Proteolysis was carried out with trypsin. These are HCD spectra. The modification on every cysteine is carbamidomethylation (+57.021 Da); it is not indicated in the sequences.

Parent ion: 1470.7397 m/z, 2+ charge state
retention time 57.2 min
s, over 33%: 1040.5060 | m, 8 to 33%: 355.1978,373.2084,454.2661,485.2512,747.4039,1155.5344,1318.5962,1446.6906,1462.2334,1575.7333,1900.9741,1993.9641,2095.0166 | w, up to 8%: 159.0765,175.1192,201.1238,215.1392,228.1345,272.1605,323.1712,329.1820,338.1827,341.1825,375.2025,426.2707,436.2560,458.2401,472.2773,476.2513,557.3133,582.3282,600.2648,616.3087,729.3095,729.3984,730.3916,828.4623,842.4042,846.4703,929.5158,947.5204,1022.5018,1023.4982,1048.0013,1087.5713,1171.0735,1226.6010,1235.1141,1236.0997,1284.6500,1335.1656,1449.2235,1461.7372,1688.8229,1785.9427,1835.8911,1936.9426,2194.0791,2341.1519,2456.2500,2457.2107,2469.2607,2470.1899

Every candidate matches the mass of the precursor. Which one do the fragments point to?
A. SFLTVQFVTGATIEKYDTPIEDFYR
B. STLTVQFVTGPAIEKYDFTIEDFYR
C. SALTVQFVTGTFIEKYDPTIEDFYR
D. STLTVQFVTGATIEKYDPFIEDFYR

SALTVQFVTGTFIEKYDPTIEDFYR, labeled C.

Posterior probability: 99%
Explained peaks:
159.0765 → b2
175.1192 → y1
201.1238 → int. TV
215.1392 → int. LT
228.1345 → int. VQ
272.1605 → b3
329.1820 → int. TVQ
338.1827 → y2
355.1978 → b4-H2O
373.2084 → b4
375.2025 → int. VQF
454.2661 → b5-H2O
472.2773 → b5
476.2513 → int. TVQF
485.2512 → y3
582.3282 → b6-H2O
729.3984 → b7-H2O
747.4039 → b7
828.4623 → b8-H2O
842.4042 → y6
846.4703 → b8
929.5158 → b9-H2O
947.5204 → b9
1022.5018 → y8-H2O
1023.4982 → y8-H2O 13C
1040.5060 → y8
1048.0013 → y17++
1087.5713 → b11-H2O
1155.5344 → y9
1171.0735 → y19++
1226.6010 → y20-NH3++
1235.1141 → y20++
1318.5962 → y10
1335.1656 → y22++
1446.6906 → y11
1461.7372 → p-H2O++
1462.2334 → p-NH3++
1575.7333 → y12
1688.8229 → y13
1785.9427 → b16
1835.8911 → y14
1900.9741 → b17
1936.9426 → y15
1993.9641 → y16
2095.0166 → y17
2194.0791 → y18